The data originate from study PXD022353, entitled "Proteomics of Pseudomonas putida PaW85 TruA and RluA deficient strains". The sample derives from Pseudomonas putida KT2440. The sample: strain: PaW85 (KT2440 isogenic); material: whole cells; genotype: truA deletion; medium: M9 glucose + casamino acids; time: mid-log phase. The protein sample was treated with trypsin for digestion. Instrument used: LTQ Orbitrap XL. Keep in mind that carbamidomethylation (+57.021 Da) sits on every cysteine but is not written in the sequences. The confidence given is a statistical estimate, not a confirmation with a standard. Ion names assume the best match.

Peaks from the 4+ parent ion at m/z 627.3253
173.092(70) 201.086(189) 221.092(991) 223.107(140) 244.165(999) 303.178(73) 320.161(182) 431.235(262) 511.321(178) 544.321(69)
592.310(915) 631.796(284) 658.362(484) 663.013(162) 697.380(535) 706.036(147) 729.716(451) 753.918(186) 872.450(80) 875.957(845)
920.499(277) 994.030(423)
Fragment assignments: 244.17 is y2; 221.09 is b2; 729.72 is y20 3+; 994.03 is y18 2+; 920.50 is y17 2+; 201.09 is internal-AE; 320.16 is b3; 511.32 is y5; 663.01 is y18 3+; 706.04 is y19 3+; 173.09 is internal-AE-CO
Candidate: YGVAEFDDSGRVLSLEEKPAVPK
P(correct): 0.90
Molecular formula: C112H176N28O37
Mass error: -1.2 ppm
Bond coverage: 7 of 22
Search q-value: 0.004
Order taken from the database: Y1-G2, D7-K18, P19-V21, P22-K23